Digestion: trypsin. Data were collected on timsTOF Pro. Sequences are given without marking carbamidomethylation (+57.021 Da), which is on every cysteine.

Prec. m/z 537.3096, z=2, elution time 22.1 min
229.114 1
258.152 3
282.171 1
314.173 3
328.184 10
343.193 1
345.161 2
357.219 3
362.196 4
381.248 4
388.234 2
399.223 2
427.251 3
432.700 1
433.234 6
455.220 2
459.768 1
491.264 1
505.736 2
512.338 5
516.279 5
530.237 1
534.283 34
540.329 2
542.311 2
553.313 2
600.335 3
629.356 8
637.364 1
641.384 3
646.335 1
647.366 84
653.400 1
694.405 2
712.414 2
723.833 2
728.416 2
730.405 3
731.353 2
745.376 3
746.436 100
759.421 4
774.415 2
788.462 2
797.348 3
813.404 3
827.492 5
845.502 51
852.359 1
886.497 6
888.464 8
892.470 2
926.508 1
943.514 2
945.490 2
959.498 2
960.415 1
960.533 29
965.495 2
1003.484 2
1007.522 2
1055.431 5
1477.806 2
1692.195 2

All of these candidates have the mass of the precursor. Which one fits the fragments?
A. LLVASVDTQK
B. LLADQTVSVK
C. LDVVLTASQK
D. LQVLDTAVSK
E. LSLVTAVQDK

C
b and y ions that find a matching peak: 1 for A, 1 for B, 12 for C, 1 for D and 1 for E.

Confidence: 99%
Marked peaks:
ion	m/z
b2	229.114
b3	328.184
y3	362.196
b4	427.251
y4	433.234
a5	512.338
y5-18	516.279
y5	534.283
b5	540.329
y6-18	629.356
b6	641.384
y6	647.366
b7-18	694.405
b7	712.414
y7-18	728.416
y7	746.436
y8-18	827.492
y8	845.502
y9-17	943.514
y9	960.533